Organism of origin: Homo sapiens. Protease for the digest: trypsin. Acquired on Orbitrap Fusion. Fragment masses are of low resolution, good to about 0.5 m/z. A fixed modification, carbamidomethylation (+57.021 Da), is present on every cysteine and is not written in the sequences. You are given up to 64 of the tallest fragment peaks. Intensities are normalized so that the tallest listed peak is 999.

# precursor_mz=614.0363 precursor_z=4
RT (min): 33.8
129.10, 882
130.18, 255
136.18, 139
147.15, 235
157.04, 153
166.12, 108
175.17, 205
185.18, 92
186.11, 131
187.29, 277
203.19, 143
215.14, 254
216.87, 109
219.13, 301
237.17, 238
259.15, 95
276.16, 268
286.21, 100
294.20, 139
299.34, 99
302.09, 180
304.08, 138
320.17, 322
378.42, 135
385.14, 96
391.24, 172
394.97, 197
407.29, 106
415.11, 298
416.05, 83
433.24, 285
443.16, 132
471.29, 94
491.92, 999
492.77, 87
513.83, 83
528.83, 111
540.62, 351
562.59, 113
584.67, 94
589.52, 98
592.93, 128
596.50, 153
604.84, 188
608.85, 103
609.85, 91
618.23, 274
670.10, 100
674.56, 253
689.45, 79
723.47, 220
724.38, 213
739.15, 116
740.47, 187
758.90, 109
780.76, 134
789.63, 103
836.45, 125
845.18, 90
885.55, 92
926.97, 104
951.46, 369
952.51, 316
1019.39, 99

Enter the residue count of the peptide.
21 residues in total.

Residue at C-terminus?
Residue: arginine (R).

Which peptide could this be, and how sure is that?
SDTIANYELVYKDGEHGEEQR, firm, 99%

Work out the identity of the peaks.
imm Y (136.18), y_1 (175.17), b_2 (203.19), a_3 (276.16), y_2-NH3 or b_3-H2O (286.21), b_3 (304.08), y_6^2 (378.42), y_9^2 (528.83), y_10^2 (592.93), y_5 (618.23), y_11^2 (674.56), y_13^2 (780.76), y_20^3 (789.63), y_14^2 (845.18)

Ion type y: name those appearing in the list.
y1, y5, y6, y9, y10, y11, y13, y14 and y20.

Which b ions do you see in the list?
b2 and b3.